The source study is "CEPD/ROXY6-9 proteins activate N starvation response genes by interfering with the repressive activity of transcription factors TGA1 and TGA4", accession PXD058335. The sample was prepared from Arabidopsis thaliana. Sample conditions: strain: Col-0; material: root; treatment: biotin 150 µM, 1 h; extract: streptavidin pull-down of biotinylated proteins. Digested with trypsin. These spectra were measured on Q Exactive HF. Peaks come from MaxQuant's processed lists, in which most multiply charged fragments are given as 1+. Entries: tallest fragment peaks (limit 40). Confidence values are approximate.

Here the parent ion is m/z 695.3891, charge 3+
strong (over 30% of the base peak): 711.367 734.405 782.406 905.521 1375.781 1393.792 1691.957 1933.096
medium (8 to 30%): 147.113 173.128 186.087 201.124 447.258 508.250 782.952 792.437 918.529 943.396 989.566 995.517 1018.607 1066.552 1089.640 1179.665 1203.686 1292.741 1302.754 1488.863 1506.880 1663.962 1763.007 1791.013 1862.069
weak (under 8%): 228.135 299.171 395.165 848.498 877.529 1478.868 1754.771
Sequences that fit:
* GVVLTHANLIANVAGSSFSVK, probability 90%
Modifications: none | Elemental formula: C93H154N26O28 | Monoisotopic mass: 2083.1426 Da | Mass error: +1.4 ppm | Intensity explained: 37% | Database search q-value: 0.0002 | Order not fixed by the main ion series: G1-N8, G15-V20
Explained peaks: y8 = 782.406, b9 = 905.521, y7 = 711.367, b11 = 1089.640, b8 = 792.437, y11 = 1066.552, b12 = 1203.686, b10 = 1018.607, y10 = 995.517, y1 = 147.113, b13 = 1302.754, int(VAG) = 228.135, a9 = 877.529, int(ANL) = 299.171